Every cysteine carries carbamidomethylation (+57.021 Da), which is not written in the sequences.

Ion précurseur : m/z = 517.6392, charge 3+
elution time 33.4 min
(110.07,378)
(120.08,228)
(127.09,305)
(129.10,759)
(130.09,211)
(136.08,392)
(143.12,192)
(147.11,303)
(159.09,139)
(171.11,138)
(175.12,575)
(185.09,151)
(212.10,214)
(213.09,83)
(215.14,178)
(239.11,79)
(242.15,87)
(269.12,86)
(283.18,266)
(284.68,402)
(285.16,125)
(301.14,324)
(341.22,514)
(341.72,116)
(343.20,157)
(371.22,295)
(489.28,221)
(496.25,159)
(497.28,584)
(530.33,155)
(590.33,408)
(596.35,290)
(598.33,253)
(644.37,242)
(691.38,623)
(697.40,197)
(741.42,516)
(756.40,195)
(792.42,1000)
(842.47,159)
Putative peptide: RKPDVITPNGLNVK (prob. 99%)
Modifications: none; Chemical formula: C68H119N21O20; Monoisotopic mass: 1549.8940 Da; Matched intensity: 35%; Bonds covered: 7 of 13; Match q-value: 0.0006; Stretches of unproven order: R1-D4, G10-V13
Interpreted peaks: 129.10 -> y1-H2O, 130.09 -> y1-NH3, 147.11 -> y1, 269.12 -> internal-PNG, 285.16 -> internal-NGL, 343.20 -> y3-NH3, 371.22 -> y7(2+), 496.25 -> internal-PNGLN, 497.28 -> b4, 530.33 -> y5, 596.35 -> b5, 644.37 -> y6, 741.42 -> y7, 842.47 -> y8

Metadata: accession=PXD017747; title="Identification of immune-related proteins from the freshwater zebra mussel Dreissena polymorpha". The sample comes from Dreissena polymorpha. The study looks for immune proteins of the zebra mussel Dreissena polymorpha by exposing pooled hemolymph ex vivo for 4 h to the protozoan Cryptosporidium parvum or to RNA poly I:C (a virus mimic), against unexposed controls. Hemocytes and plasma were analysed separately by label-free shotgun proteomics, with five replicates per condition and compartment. The sample was digested using trypsin. Instrument used: Q Exactive HF.